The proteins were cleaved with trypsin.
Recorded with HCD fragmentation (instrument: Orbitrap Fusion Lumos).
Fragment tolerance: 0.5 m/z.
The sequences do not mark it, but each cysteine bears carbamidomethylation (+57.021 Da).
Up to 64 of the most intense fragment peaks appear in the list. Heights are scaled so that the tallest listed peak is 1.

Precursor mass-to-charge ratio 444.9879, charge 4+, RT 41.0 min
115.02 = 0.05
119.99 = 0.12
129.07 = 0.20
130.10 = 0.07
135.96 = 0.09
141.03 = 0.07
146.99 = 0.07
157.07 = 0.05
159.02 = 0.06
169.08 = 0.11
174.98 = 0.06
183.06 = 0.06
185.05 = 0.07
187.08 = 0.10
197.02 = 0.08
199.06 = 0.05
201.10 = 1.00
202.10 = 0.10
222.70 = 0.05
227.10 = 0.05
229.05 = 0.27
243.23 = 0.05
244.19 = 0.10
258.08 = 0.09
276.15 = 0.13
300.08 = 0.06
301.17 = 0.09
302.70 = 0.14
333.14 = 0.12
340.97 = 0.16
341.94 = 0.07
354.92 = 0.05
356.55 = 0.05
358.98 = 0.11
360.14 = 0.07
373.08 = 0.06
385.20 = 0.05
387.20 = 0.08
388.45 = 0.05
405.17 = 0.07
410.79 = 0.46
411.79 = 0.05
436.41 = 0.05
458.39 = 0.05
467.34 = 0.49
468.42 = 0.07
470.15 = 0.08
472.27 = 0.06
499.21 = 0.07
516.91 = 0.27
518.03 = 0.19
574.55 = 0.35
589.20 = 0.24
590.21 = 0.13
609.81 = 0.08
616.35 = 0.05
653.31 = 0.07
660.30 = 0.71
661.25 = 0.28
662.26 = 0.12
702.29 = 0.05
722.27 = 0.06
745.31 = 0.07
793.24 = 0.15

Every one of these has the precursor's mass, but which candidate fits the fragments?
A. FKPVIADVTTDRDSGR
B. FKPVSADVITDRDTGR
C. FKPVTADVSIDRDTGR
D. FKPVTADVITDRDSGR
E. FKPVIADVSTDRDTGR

B.

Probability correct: 0.99
Assignments: 467.34 y8++; 410.79 y7++; 574.55 y10++; 516.91 y9++; 302.70 y5++; 276.15 b2+; 333.14 y3+; 119.99 imm F; 187.08 b3++; 258.08 b2-H2O+; 609.81 y11++; 745.31 b7+; 653.31 y12++; 472.27 b4+; 174.98 y1+; 157.07 y1-H2O+